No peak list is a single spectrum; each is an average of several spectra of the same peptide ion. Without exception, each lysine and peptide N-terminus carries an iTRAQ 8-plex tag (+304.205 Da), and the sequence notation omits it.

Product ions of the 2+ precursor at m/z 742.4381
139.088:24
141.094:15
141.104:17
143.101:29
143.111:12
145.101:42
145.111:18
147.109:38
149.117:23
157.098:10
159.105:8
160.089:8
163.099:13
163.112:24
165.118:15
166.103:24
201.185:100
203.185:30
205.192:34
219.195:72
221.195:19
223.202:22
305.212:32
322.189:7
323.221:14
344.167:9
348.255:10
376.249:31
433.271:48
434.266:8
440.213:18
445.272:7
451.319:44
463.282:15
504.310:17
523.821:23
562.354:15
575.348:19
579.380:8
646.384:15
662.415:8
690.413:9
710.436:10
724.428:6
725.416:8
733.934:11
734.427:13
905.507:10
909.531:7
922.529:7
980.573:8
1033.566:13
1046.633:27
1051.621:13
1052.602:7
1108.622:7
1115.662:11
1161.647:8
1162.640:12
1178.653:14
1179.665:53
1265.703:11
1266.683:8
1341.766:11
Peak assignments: 451.319 y1 +K, 579.380 y2 +Q, 909.531 y6, 980.573 y7 +A, 1051.621 y8 +A, 433.271 b1 +Q, 504.310 b2 +A, 575.348 b3 +A, 646.384 b4 +A, 905.507 b7 +TSA, 1033.566 b8 +Q, 562.354 y2-NH3, 733.934 precursor-NH3^2, 305.212 intact tag, 734.427 precursor-NH3^2 isotope
Sequences that fit:
1. QAAATSAQK (99%)
Formula: C49[13C]14H110N18[15N]2O20
From protein: Phosphoglucomutase (pgm, P36938)
Residues: 449-457
Taxon: Escherichia coli
Order not fixed by the main ion series: T5-A7

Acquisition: Taxonomy: Escherichia coli. The spectra were recorded with HCD fragmentation.